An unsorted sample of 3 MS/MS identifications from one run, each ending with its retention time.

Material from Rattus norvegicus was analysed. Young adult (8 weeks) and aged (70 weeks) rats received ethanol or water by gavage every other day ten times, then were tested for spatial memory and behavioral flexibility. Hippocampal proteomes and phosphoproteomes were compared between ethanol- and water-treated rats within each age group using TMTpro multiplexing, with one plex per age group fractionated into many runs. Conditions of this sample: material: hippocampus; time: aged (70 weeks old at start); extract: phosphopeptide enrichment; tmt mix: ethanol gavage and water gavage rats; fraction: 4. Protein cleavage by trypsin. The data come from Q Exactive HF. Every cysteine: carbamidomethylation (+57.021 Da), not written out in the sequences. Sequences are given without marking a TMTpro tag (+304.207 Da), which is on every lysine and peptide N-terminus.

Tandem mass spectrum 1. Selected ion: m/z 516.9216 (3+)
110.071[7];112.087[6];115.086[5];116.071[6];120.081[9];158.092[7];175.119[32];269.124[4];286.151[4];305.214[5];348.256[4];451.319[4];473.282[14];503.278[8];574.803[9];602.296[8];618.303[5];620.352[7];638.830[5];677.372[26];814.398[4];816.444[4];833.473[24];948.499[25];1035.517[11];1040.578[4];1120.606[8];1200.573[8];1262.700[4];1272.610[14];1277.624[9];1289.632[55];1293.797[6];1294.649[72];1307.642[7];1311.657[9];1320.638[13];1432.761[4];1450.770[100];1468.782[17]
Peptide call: S(ph)EDRGFGLQR
Probability correct: 99%
Peak identities:
- y1 +R, 175.119
- y4 +GLQ, 473.282
- y5 +F, 620.352
- y6 +G, 677.372
- y7 +R, 833.473
- y8 +D, 948.499
- y1-NH3, 158.092
- y2-NH3, 286.151
- y7-NH3, 816.444
- b2-H3PO4, 503.278
- b3-H3PO4, 618.303
- b7-H3PO4, 1035.517
- b8-H3PO4 2+, 574.803
- b9-H3PO4 2+, 638.830
- imm. R-NH3, 112.087
- imm. F, 120.081
- intact tag, 305.214
Recorded at 52.0 min

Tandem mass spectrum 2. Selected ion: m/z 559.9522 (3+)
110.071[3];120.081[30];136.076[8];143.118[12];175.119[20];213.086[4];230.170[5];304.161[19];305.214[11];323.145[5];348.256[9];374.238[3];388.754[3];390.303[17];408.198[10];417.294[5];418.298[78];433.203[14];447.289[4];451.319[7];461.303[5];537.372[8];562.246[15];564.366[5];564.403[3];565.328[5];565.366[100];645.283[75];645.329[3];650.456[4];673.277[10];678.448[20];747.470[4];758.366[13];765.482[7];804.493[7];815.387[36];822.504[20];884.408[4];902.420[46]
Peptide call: IFLSGIT(ph)EEER
Probability correct: 99%
Peak identities:
- y1 +R, 175.119
- y2 +E, 304.161
- y3 +E, 433.203
- y4 +E, 562.246
- b1 +I, 418.298
- b2 +F, 565.366
- b3 +L, 678.448
- b4 +S, 765.482
- b5 +G, 822.504
- y5-H3PO4, 645.283
- y5-H3PO4 2+, 323.145
- y6-H3PO4, 758.366
- y7-H3PO4, 815.387
- y7-H3PO4 2+, 408.198
- y8-H3PO4, 902.420
- b4-H2O, 747.470
- b5-H2O, 804.493
- a1, 390.303
- a2, 537.372
- a3, 650.456
- imm. F, 120.081
- intact tag, 305.214
Recorded at 107.4 min

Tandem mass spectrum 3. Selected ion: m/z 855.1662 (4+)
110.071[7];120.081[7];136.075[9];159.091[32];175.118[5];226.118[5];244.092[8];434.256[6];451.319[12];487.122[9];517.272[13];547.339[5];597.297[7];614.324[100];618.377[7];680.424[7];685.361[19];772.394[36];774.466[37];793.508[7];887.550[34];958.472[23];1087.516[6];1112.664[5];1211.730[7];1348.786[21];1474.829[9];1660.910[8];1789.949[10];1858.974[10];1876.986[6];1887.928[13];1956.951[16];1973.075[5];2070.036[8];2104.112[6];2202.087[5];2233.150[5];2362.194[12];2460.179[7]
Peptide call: ELAGVLPQVHGS(ph)WESLNEEWSAPPASSR
Probability correct: 90%
Alternatives: ELAGVLPQVHGSWES(ph)LNEEWSAPPASSR, 10%
The peaks do not settle the modification site.
Peak identities for the first candidate:
- y1 +R, 175.118
- y5, 517.272
- y6 +P, 614.324
- y7 +A, 685.361
- y8 +S, 772.394
- y9 +W, 958.472
- y10 +E, 1087.516
- b1 +E, 434.256
- b2 +L, 547.339
- b3 +A, 618.377
- b5 +GV, 774.466
- b6 +L, 887.550
- b8 +PQ, 1112.664
- b9 +V, 1211.730
- b10 +H, 1348.786
- b14, 1887.928
- b17 +SLN, 2202.087
- b19 +EE, 2460.179
- y6-NH3, 597.297
- b12-H3PO4, 1474.829
- b13-H3PO4, 1660.910
- b14-H3PO4, 1789.949
- b15-H3PO4, 1876.986
- b15-H2O, 1956.951
- b16-H2O, 2070.036
- b17-H3PO4, 2104.112
- b18-H3PO4, 2233.150
- b19-H3PO4, 2362.194
- internal-PQ, 226.118
- internal-NE, 244.092
- imm. H, 110.071
- imm. W, 159.091
Recorded at 110.8 min